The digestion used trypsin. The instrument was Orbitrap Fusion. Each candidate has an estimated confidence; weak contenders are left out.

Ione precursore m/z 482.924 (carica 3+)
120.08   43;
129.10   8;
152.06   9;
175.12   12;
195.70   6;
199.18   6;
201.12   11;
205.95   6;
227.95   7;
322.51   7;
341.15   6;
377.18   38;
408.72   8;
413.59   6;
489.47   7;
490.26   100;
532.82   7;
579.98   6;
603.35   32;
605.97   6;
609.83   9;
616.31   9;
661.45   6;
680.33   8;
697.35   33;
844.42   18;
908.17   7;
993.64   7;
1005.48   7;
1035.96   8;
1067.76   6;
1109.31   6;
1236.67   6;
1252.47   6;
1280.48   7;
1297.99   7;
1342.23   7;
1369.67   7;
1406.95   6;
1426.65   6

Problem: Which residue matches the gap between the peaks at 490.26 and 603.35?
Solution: The separation is 113.09, consistent with leucine or isoleucine (L/I) at residue mass 113.08.

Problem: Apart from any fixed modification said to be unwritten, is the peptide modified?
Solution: The answer is no.

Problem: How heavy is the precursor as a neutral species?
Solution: M = (m/z − 1.00728) × 3 = 1445.750 Da.

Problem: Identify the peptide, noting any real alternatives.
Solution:
1. DLKPENFLLSDR, probability 0.99

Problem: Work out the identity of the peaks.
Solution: {"120.08": "imm(F)", "175.12": "y1", "201.12": "a2", "341.15": "int PEN", "377.18": "y3", "490.26": "y4", "603.35": "y5", "609.83": "y10^2+", "680.33": "b6-NH3", "697.35": "b6", "844.42": "b7"}

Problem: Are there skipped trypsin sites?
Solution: Zero.